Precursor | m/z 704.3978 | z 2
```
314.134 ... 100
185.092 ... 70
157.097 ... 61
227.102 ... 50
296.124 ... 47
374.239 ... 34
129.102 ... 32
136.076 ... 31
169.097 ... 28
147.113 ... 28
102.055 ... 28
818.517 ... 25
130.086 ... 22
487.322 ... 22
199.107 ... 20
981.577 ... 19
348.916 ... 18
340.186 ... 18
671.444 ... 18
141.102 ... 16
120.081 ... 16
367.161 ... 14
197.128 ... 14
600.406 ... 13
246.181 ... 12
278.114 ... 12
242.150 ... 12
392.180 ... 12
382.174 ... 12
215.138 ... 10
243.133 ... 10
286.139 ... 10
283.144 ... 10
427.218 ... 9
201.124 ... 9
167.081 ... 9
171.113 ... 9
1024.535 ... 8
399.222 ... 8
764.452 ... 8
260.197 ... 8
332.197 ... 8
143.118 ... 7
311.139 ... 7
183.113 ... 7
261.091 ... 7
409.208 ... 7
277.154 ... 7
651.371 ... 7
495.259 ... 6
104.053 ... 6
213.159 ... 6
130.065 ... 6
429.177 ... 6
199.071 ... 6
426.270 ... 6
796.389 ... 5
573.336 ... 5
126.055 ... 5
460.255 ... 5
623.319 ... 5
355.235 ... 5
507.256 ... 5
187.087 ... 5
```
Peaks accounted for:
y_1: 147.113
y_2: 246.181
y_4: 374.239
y_5: 487.322
y_6: 600.406
y_7: 671.444
y_8: 818.517
y_9: 981.577
b_2: 185.092
b_3: 314.134
b_4: 427.218
y_1-H2O: 129.102
y_1-NH3: 130.086
b_2-H2O: 167.081
b_3-H2O: 296.124
b_4-H2O: 409.208
a_2: 157.097
a_3: 286.139
a_4: 399.222
int LG-CO: 143.118
int LG: 171.113
int PE-CO: 199.107
int EL-CO: 215.138
int PE: 227.102
int LGA: 242.150
int EL: 243.133
int LY: 277.154
int YF-CO: 283.144
int YF: 311.139
int FAL: 332.197
int PEL: 340.186
int ALLG: 355.235
int YFA: 382.174
int LYFA: 495.259
imm E: 102.055
imm F: 120.081
imm Y: 136.076
Top candidate: SPELYFALLGAVK [high, 99%]
Modifications: none; Theoretical neutral mass: 1406.7810 Da; Explained intensity: 77%; Protein match: acetate--CoA ligase (BG04_1802, A0A0B6AQG1); Organism: Priestia megaterium; Precursor neutral mass: 1406.781 Da; Residues the ladder does not order: S1-P2, G10-A11

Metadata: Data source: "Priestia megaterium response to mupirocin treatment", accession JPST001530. Sample from Priestia megaterium NBRC 15308 = ATCC 14581. Proteins were proteolysed with trypsin. Instrument used: Q Exactive.